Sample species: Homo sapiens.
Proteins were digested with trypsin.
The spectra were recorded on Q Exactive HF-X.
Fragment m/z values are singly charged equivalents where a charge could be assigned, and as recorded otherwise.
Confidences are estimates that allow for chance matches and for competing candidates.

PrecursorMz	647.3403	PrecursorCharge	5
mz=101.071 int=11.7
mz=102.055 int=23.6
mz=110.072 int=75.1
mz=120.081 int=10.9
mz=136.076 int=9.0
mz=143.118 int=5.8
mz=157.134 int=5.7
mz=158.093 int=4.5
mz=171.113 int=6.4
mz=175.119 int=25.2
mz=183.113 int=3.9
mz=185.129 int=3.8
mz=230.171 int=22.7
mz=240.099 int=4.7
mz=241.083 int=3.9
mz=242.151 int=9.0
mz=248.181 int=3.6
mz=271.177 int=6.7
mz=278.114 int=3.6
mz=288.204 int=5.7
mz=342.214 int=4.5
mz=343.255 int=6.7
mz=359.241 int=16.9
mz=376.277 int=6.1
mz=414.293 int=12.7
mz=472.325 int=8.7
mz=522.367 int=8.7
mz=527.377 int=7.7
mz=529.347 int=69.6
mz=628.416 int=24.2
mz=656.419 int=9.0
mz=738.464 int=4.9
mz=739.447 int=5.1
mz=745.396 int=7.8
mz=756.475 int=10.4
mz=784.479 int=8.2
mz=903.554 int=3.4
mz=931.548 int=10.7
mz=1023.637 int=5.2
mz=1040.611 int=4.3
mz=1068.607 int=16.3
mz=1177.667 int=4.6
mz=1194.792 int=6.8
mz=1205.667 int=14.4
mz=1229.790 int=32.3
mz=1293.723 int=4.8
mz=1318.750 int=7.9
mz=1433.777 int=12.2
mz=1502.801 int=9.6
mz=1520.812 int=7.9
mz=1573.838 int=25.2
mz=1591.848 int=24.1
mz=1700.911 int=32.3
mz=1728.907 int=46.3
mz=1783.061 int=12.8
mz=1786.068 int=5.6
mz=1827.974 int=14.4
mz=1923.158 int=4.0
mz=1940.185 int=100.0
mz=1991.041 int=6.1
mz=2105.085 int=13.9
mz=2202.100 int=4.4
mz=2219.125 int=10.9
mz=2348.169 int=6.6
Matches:
* [TMT6plex]-LAIEAGFHHIDSAHVYNNEEQVGLAIR: 0.99
Error: +0.7 ppm | Bonds covered: 25 of 26 | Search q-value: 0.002 | Protein match: Aldo-keto reductase family 1 member C2 (AKR1C2, P52895) | Species: Homo sapiens | Measured neutral mass: 3231.665 Da
Matched peaks:
  110.07 imm(H)
  529.35 y5
  1728.91 b14
  1700.91 a14
  1573.84 b13-H2O
  175.12 y1
  628.42 y6
  1591.85 b13
  102.06 imm(E)
  230.17 tag ion
  359.24 y3
  1068.61 b8
  1205.67 b9
  1827.97 b15
  2105.09 b17
  414.29 b2
  1433.78 b11
  101.07 imm(Q)
  2219.13 b18
  120.08 imm(F)
  931.55 b7
  756.48 y7
  1502.80 b12-H2O
  242.15 internal GLA
  136.08 imm(Y)
  656.42 b4
  472.33 y4
  784.48 b6
  1318.75 b10
  1520.81 b12
  527.38 b3
  271.18 y2-NH3
  343.26 b1
  2348.17 b19
  171.11 internal GL
  1991.04 b16
  143.12 internal GL-CO
  288.20 y2
  157.13 internal AI-CO
  739.45 y7-NH3
  1177.67 a9
  342.21 y3-NH3
  158.09 y1-NH3
  2202.10 b18-NH3
  1040.61 a8
  185.13 internal AI
  278.11 internal YN
  903.55 a7